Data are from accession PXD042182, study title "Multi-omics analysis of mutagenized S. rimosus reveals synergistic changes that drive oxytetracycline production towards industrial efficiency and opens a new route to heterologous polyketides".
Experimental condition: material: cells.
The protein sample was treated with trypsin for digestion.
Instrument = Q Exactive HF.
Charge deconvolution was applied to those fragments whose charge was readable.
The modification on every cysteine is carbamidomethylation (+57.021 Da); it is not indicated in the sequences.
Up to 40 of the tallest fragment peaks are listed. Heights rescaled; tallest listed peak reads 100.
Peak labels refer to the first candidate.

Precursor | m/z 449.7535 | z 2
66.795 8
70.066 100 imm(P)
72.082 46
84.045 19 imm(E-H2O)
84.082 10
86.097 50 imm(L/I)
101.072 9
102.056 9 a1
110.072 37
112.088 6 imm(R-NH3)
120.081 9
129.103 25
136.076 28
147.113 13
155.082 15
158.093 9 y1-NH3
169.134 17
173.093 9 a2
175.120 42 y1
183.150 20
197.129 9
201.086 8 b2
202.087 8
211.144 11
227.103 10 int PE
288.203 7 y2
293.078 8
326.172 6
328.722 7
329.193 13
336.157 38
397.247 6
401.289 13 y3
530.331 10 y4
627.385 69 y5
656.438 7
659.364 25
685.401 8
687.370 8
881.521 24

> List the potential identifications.
EAAPEILR (confidence 99%)

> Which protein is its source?
Polysulfide reductase, NrfD (SRIMR7_36845, A0ABY3ZEC6), residues 21 to 28.

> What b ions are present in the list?
b2.

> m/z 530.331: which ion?
The peak at m/z 530.331 is assigned to y4, which represents the last 4 residues (EILR), charge 1+.

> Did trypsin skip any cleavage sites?
Zero missed sites.